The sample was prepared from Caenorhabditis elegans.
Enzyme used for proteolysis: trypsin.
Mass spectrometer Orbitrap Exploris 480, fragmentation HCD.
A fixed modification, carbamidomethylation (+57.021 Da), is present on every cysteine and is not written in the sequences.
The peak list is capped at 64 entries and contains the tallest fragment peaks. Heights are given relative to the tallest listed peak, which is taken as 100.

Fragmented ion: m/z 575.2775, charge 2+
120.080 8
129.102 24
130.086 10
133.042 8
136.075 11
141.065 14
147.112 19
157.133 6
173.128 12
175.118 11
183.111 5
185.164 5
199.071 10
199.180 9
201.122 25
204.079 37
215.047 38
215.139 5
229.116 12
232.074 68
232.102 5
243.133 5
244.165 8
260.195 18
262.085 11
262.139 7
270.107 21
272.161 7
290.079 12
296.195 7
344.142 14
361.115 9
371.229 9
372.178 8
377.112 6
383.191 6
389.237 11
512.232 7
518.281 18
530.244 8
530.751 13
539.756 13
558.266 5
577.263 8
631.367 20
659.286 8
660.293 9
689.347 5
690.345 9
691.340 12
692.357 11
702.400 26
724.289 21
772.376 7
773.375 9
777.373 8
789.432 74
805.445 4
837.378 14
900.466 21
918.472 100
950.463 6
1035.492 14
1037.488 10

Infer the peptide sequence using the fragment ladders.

The precursor appears at m/z 575.2775 with charge 2+; its neutral mass is 1148.540 Da.

We read the y series from the C-terminus, starting from water plus a proton (19.018):
y1 147.112: +128.094 = K
y2 260.195: +113.083 = L/I
y3 389.237: +129.042 = E
y4 518.281: +129.044 = E
y5 631.367: +113.086 = L/I
y6 702.400: +71.033 = A
y7 789.432: +87.032 = S
y8 918.472: +129.040 = E
Difference between MH+ and the last y ion: 231.08 = a gap that fits A + C(+57.02) (order open)

b ladder, read from the N-terminal end, beginning with a proton (1.007):
b2 232.074: +231.067 = a gap that fits A + C(+57.02) (order open)
b3 361.115: +129.041 = E

From these steps alone: (231.067 Da)ESALEELK. Any L could be I.

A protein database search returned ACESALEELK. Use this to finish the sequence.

AC[+57.0215] weighs 231.068, for the gap of 231.067.
Whole peptide: calculated 1148.538 Da, measured 1148.540.

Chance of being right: 99%
Labelled peaks: 129.102 y1-H2O; 130.086 y1-NH3; 133.042 immonium C(cam); 147.112 y1; 204.079 a2; 215.139 internal-LE-CO; 232.074 b2; 243.133 internal-LE; 260.195 y2; 262.085 internal-CE-CO; 272.161 internal-SAL; 290.079 internal-CE; 361.115 b3; 371.229 y3-H2O; 372.178 internal-LEE; 377.112 internal-CES; 389.237 y3; 518.281 y4; 530.751 y9-H2O++; 539.756 y9++; 631.367 y5; 702.400 y6; 789.432 y7; 900.466 y8-H2O; 918.472 y8